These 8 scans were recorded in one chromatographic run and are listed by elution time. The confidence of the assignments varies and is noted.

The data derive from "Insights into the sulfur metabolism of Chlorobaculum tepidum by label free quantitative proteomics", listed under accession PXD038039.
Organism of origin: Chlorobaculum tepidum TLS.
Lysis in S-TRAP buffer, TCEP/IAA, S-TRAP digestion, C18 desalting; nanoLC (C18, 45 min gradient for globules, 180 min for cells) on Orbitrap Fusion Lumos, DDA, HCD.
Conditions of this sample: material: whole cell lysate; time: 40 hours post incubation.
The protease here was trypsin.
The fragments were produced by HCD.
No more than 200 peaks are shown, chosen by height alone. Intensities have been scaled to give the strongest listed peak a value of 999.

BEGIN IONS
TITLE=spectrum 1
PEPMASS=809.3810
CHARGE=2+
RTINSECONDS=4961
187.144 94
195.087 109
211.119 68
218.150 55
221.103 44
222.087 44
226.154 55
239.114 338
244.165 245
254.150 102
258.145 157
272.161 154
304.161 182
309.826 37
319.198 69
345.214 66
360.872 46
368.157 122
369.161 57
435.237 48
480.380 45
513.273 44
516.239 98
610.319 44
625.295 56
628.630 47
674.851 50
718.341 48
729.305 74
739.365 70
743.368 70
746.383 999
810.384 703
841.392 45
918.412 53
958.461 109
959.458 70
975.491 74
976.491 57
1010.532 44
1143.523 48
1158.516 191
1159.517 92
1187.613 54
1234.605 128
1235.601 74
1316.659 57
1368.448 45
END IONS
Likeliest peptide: THEAM[Oxidation]AALAETMTPK 85%
Modified residues: oxidation on M5 | Chemical formula: C67H112N18O24S2 | Error: -3.9 ppm | Backbone bonds with an ion: 5 of 14 | Species: Chlorobaculum tepidum
Fragment annotation:
  211.119 a2
  221.103 b2-H2O
  226.154 y2-H2O
  239.114 b2
  244.165 y2
  345.214 y3
  368.157 b3
  369.161 b3 isotope
  841.392 b8
Looks chimeric with: GITISTAHVEYQTAK, 2+, precursor 809.93. Ions: y2 218.150, b3 272.161, y3 319.198, y5 610.319, y6 739.365, y8 975.491, y11 1234.605

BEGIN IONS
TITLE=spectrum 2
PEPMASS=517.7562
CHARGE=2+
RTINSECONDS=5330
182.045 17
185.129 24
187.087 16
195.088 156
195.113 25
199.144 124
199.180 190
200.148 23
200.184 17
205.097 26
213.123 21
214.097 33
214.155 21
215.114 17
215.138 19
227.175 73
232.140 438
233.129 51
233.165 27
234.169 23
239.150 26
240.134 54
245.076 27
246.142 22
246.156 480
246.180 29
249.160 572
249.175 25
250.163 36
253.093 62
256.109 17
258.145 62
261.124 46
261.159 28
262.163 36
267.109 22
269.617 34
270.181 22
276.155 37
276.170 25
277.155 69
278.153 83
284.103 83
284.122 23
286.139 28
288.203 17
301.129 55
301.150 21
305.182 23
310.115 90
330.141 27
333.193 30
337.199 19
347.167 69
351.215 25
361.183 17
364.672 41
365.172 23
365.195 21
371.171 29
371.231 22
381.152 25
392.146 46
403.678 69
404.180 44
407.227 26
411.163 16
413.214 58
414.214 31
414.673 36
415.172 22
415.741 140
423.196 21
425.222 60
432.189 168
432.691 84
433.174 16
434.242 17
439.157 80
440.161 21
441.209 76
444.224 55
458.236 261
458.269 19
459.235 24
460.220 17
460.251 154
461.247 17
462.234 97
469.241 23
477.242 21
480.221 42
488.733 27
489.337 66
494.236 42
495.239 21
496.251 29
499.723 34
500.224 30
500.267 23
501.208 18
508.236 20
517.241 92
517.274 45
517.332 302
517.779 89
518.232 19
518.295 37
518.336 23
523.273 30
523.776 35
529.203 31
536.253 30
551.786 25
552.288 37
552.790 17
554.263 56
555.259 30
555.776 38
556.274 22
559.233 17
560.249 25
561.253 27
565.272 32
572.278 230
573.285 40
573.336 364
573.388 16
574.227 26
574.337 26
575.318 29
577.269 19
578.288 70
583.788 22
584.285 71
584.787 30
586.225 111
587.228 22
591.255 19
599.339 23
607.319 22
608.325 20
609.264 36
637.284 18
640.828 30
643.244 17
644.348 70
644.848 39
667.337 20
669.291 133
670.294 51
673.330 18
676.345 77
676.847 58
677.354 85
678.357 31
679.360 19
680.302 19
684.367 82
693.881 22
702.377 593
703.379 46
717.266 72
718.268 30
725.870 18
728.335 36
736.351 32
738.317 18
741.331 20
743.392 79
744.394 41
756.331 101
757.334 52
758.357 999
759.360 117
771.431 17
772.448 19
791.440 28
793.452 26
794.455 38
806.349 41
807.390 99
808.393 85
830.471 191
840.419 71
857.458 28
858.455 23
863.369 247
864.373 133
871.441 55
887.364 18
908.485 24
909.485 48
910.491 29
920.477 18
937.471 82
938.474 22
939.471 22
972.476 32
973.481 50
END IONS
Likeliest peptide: YIWNPDAR 99%
Modified residues: none | Chemical formula: C48H67N13O13 | Error: -0.3 ppm | Backbone bonds with an ion: 6 of 7 | Species: Chlorobaculum tepidum
Fragment annotation:
  246.156 y2
  249.160 a2
  250.163 a2 isotope
  277.155 b2
  284.122 internal PDA
  361.183 y3
  371.171 y6-NH3++
  414.214 internal IWN
  441.209 y4-NH3
  458.236 y4
  459.235 y4 isotope
  554.263 y5-H2O
  560.249 b4-NH3
  572.278 y5
  573.285 y5 isotope
  741.331 y6-NH3
  758.357 y6
  759.360 y6 isotope
  871.441 y7
Looks chimeric with: GFKEIIDGR, 2+, precursor 517.78. Ions: b2 205.097, y2 232.140, b3 333.193, y3 347.167, y4 460.251, b4 462.234, y5 573.336, b5 575.318, y6 702.377, y7 830.471

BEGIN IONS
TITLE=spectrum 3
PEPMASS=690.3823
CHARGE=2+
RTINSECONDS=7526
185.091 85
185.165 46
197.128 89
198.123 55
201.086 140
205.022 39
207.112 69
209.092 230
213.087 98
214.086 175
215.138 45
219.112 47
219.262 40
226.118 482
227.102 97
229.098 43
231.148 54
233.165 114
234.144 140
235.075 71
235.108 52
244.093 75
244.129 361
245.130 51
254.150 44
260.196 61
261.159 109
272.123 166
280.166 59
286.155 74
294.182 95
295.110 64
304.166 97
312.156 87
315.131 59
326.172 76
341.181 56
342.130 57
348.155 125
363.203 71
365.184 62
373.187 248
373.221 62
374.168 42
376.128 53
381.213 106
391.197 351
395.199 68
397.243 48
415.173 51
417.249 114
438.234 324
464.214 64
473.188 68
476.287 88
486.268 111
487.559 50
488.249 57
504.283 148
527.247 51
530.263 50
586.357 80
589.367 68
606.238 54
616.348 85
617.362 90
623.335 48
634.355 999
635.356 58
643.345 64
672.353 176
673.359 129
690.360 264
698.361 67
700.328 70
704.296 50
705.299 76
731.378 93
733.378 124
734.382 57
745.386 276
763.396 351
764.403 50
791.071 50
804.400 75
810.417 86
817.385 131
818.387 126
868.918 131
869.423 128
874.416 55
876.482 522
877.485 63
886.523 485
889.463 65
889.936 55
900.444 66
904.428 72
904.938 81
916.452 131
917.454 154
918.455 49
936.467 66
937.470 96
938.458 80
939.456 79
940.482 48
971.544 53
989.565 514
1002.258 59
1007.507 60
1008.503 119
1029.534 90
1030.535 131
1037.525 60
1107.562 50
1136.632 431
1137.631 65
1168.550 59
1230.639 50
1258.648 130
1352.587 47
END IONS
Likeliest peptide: DKFLIEPVGFSK 99%
Modified residues: none | Chemical formula: C66H102N14O18 | Error: +0.3 ppm | Backbone bonds with an ion: 8 of 11 | Species: Chlorobaculum tepidum
Fragment annotation:
  197.128 internal PV
  207.112 internal FS-CO
  226.118 b2-H2O
  227.102 b2-NH3
  233.165 internal FL-CO
  234.144 y2
  235.108 internal FS
  244.129 b2
  245.130 b2 isotope
  254.150 internal PVG
  261.159 internal FL
  304.166 internal VGF
  326.172 internal EPV
  363.203 a3
  373.187 b3-H2O
  374.168 b3-NH3
  381.213 y3
  391.197 b3
  438.234 y4
  476.287 a4
  486.268 b4-H2O
  488.249 internal PVGFS
  504.283 b4
  589.367 a5
  616.348 y6-H2O
  617.362 b5
  634.355 y6
  635.356 y6 isotope
  745.386 y7-H2O
  763.396 y7
  764.403 y7 isotope
  876.482 y8
  877.485 y8 isotope
  989.565 y9
  1136.632 y10
  1137.631 y10 isotope

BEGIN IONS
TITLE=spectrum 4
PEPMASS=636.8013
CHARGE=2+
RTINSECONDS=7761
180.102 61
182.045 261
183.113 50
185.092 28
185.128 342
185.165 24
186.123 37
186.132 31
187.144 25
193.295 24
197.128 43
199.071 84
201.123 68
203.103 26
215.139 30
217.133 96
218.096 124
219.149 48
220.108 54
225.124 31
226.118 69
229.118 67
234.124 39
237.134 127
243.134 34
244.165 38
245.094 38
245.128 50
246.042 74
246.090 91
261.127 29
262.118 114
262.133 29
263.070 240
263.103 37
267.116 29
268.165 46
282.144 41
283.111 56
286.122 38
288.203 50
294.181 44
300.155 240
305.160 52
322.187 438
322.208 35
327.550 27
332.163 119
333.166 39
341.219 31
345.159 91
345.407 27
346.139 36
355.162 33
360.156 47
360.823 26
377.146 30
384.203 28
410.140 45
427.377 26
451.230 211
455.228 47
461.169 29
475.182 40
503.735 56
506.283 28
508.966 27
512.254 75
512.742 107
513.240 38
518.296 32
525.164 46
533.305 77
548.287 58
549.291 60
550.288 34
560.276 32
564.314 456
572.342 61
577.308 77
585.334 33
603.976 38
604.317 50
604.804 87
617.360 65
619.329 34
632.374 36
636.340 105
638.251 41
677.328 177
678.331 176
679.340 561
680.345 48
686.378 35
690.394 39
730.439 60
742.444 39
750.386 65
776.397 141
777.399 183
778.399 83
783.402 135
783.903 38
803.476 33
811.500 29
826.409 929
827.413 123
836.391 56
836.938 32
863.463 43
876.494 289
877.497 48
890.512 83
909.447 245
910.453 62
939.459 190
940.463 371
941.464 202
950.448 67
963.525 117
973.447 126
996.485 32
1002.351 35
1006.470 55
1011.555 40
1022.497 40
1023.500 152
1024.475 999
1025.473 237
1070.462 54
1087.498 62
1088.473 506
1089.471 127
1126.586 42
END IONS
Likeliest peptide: AIDM[Oxidation]FDIEFR 99%
Modified residues: oxidation on M4 | Chemical formula: C57H85N13O18S | Error: +1.9 ppm | Backbone bonds with an ion: 7 of 9 | Species: Chlorobaculum tepidum
Fragment annotation:
  185.128 b2
  186.132 b2 isotope
  282.144 b3-H2O
  300.155 b3
  305.160 y2-NH3
  322.187 y2
  410.140 internal DM[Oxidation]F
  451.230 y3
  525.164 internal DM[Oxidation]FD
  564.314 y4
  604.804 precursor-CH4SO++
  679.340 y5
  680.345 y5 isotope
  826.409 y6
  827.413 y6 isotope
  909.447 y7-CH4SO
  910.453 y7-CH4SO isotope
  973.447 y7
  1024.475 y8-CH4SO
  1025.473 y8-CH4SO isotope
  1070.462 y8-H2O
  1088.473 y8
  1089.471 y8 isotope
Looks chimeric with: NMVPFDDKSPFVTSGIR, 3+, precursor 637.32. Ions: b2 246.090, y2 288.203, b3 345.159, y5 533.305, y6 632.374, y8 876.494, y9 963.525

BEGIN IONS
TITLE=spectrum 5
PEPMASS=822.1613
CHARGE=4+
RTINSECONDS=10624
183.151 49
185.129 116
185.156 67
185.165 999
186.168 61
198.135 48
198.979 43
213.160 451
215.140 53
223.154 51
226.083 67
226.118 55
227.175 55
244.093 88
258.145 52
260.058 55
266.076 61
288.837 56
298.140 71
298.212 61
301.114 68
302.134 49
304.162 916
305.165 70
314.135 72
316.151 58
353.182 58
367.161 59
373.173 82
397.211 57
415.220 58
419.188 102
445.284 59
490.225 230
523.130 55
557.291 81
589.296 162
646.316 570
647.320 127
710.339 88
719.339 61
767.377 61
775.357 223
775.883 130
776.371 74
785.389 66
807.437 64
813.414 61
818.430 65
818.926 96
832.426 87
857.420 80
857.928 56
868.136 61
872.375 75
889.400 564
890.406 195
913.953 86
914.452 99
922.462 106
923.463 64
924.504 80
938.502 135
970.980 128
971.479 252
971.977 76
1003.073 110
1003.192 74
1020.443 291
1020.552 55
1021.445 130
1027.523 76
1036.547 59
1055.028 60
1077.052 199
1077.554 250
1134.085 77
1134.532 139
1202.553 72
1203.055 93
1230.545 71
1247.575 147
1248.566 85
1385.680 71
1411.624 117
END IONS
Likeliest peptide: LVIDSVAALHFVSEHSGIYNLMNEGVADER 90%
Modified residues: none | Chemical formula: C144H225N39O47S | Error: +0.8 ppm | Backbone bonds with an ion: 13 of 29 | Species: Chlorobaculum tepidum
Fragment annotation:
  185.129 internal AL
  185.165 a2
  186.168 a2 isotope
  213.160 b2
  226.083 internal NE-H2O
  244.093 internal NE
  258.145 internal SVA
  298.140 internal IDS-H2O
  301.114 internal NEG
  302.134 internal DSV
  304.162 y2
  305.165 y2 isotope
  316.151 internal IDS
  373.173 internal DSVA
  415.220 internal VIDS
  419.188 y3
  490.225 y4
  589.296 y5
  646.316 y6
  647.320 y6 isotope
  775.357 y7
  872.375 y8-NH3
  889.400 y8
  890.406 y8 isotope
  938.502 b18++
  1020.443 y9
  1021.445 y9 isotope
  1077.052 b20++
  1077.554 b20++ isotope
  1202.553 y21++
  1203.055 y21++ isotope
  1230.545 y11-NH3
  1247.575 y11

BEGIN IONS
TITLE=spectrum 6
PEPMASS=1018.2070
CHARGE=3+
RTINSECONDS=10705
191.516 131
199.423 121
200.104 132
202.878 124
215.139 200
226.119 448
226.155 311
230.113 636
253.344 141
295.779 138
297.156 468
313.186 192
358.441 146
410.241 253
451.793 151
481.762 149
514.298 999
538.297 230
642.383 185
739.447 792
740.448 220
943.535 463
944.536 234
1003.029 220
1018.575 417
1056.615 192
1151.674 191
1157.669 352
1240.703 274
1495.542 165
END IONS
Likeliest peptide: TAGAPQALQLNEDALAALM[Oxidation]TLGFPKPAAQK 60%
Fragment annotation:
  200.104 internal QA
  215.139 internal TL
  226.119 internal PQ
  226.155 internal PK
  230.113 b3
  297.156 internal APQ
  313.186 y6-NH3++
  410.241 internal PQAL
  514.298 y5
  538.297 internal PQALQ
  739.447 y7
  740.448 y7 isotope
  943.535 y9
  944.536 y9 isotope
  1056.615 y10
  1157.669 y11
  1240.703 y12-CH4SO

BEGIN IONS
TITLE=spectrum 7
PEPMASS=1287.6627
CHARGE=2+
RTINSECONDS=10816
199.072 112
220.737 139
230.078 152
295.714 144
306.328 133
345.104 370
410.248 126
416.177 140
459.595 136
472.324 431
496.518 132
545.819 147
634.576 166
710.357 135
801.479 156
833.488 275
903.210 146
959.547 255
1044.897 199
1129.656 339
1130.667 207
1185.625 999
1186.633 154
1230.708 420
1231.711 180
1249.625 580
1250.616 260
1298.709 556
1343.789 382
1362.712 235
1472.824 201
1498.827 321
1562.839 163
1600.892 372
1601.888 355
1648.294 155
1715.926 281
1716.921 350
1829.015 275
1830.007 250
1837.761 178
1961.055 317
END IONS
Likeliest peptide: GINDDVMIDGAEITGLGTLTDIAIR isolated at M+1 90%
Modified residues: none | Chemical formula: C109H185N29O40S | Backbone bonds with an ion: 10 of 24
Fragment annotation:
  345.104 internal NDD
  472.324 y4
  801.479 y7
  959.547 y9
  1129.656 y11
  1130.667 y11 isotope
  1230.708 y12
  1231.711 y12 isotope
  1249.625 y24-H2O++
  1343.789 y13
  1472.824 y14
  1600.892 y16
  1601.888 y16 isotope
  1715.926 y17
  1716.921 y17 isotope
  1829.015 y18
  1830.007 y18 isotope

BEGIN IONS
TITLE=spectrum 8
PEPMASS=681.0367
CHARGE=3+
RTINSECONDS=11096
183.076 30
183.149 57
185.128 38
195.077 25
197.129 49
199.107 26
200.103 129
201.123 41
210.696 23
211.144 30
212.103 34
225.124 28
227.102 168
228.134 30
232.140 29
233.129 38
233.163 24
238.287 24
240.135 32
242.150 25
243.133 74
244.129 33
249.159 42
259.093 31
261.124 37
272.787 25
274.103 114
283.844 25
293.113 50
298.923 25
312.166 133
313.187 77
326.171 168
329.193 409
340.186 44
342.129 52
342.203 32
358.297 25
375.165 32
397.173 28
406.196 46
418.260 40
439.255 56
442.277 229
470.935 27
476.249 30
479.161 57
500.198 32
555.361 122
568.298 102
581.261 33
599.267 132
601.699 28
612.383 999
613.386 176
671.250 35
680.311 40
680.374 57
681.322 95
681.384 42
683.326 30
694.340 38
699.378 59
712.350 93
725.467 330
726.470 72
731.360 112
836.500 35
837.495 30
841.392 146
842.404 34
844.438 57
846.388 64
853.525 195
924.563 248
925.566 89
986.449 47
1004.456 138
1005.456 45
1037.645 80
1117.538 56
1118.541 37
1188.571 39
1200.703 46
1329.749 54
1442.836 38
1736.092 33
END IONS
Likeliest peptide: SADPEVLEYIAQLGLLPGR 99%
Modified residues: none | Chemical formula: C92H149N23O29 | Error: -0.4 ppm | Backbone bonds with an ion: 14 of 18 | Species: Chlorobaculum tepidum
Fragment annotation:
  183.149 internal LP-CO
  185.128 internal IA
  199.107 internal PE-CO
  200.103 internal AQ
  211.144 internal LP
  225.124 internal LE-H2O
  227.102 internal PE
  232.140 y2
  242.150 internal QL
  243.133 internal LE
  274.103 b3
  293.113 internal EY
  312.166 y3-NH3
  313.187 internal IAQ
  326.171 internal PEV
  329.193 y3
  342.129 internal DPE
  342.203 internal EVL
  406.196 internal LEY
  439.255 internal PEVL
  442.277 y4
  476.249 internal YIAQ
  500.198 b5
  555.361 y5
  568.298 internal PEVLE
  581.261 b6-H2O
  599.267 b6
  612.383 y6
  613.386 y6 isotope
  694.340 b7-H2O
  712.350 b7
  725.467 y7
  726.470 y7 isotope
  731.360 internal PEVLEY
  836.500 y8-NH3
  841.392 b8
  853.525 y8
  924.563 y9
  925.566 y9 isotope
  986.449 b9-H2O
  1004.456 b9
  1005.456 b9 isotope
  1037.645 y10
  1117.538 b10
  1118.541 b10 isotope
  1188.571 b11
  1200.703 y11
  1329.749 y12
  1442.836 y13